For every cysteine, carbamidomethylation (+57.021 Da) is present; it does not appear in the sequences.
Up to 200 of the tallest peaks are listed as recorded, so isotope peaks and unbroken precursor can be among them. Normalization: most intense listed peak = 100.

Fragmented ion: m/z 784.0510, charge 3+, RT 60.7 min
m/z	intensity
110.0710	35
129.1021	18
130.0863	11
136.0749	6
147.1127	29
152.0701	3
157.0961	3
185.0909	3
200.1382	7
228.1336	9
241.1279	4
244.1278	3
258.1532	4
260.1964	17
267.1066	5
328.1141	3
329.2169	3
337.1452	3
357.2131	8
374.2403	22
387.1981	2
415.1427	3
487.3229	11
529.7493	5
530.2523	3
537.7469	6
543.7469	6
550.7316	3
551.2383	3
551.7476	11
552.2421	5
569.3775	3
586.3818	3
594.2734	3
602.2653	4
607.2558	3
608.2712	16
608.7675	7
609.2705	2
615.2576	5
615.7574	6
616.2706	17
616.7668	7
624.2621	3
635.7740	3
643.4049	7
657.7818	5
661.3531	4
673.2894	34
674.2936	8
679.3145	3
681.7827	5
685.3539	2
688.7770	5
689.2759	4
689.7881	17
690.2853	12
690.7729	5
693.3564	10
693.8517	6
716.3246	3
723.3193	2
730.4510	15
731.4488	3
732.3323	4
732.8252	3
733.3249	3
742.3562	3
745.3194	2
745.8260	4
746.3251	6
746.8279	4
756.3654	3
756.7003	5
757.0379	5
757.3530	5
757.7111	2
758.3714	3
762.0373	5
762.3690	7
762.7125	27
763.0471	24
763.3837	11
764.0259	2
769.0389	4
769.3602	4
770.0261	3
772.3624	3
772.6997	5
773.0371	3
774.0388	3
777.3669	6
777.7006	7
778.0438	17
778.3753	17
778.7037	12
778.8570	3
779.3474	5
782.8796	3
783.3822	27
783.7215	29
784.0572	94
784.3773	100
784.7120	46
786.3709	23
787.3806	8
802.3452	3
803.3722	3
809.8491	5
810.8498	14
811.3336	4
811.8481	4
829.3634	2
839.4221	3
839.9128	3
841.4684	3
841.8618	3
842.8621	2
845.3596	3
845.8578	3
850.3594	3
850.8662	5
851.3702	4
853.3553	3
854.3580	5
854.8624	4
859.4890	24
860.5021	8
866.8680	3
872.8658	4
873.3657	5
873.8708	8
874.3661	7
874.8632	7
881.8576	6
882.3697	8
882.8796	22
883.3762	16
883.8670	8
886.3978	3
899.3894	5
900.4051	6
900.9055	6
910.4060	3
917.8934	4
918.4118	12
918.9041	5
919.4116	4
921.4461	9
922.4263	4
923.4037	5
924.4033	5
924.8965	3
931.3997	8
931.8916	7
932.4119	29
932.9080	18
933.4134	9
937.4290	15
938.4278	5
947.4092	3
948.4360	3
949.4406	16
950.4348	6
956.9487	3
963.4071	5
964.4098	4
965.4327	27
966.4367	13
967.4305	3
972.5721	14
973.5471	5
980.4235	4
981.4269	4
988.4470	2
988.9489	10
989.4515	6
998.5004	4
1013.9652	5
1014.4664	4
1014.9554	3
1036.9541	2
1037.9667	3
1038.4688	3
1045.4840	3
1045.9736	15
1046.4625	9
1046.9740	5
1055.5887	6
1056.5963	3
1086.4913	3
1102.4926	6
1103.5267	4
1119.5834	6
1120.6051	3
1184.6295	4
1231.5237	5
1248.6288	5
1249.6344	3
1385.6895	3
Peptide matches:
1) TREGNDLYH[+15.9949]EM[+15.9949]IESGVINLK (55%)
Measured neutral mass: 2349.131 Da
Annotation: 110.0710 (H immonium), 129.1021 (y1-H2O), 130.0863 (y1-NH3), 136.0749 (Y immonium), 147.1127 (y1), 157.0961 (int GV), 200.1382 (int IN-CO), 228.1336 (int IN), 241.1279 (b2-NH3), 244.1278 (int SGV), 258.1532 (b2), 260.1964 (y2), 337.1452 (b6^2+), 357.2131 (y3-NH3), 374.2403 (y3), 387.1981 (b3), 487.3229 (y4), 551.7476 (b9^2+), 586.3818 (y5), 607.2558 (b10-H2O^2+), 616.2706 (b10^2+), 616.7668 (b10^2+ 13C), 643.4049 (y6), 673.2894 (b6), 674.2936 (b6 13C), 689.7881 (b11^2+), 690.2853 (b11^2+ 13C), 730.4510 (y7), 731.4488 (y7 13C), 746.3251 (b12^2+), 746.8279 (b12^2+ 13C), 762.7125 (precursor-CH4SO^3+), 763.0471 (precursor-CH4SO^3+ 13C), 763.3837 (precursor-CH4SO^3+ 13C2), 778.0438 (precursor-H2O^3+), 778.3753 (precursor-H2O^3+ 13C), 778.7037 (precursor-H2O^3+ 13C2), 786.3709 (b7), 787.3806 (b7 13C), 802.3452 (b13-NH3^2+), 810.8498 (b13^2+), 839.4221 (y14^2+), 841.4684 (y8-H2O), 845.3596 (b14-H2O^2+), 845.8578 (b14-H2O^2+ 13C), 854.3580 (b14^2+), 854.8624 (b14^2+ 13C), 859.4890 (y8), 873.8708 (b15-H2O^2+), 874.3661 (b15-H2O^2+ 13C), 874.8632 (b15-H2O^2+ 13C2), 882.8796 (b15^2+), 883.3762 (b15^2+ 13C), 921.4461 (a8), 923.4037 (b16-H2O^2+), 932.4119 (b16^2+), 932.9080 (b16^2+ 13C), 933.4134 (b16^2+ 13C2), 949.4406 (b8), 972.5721 (y9), 988.9489 (b17^2+), 989.4515 (b17^2+ 13C), 1036.9541 (b18-H2O^2+), 1045.9736 (b18^2+), 1102.4926 (b9), 1231.5237 (b10)

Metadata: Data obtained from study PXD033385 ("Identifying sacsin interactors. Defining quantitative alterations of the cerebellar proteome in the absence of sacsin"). Species in the dataset: Homo sapiens and Mus musculus. The sample: strain: C57BL/6; material: cerebellum; genotype: wild type; extract: whole tissue lysate (8 M urea); method: Orbitrap Exploris 480. Cleavage enzyme: trypsin. Spectra were acquired by HCD fragmentation.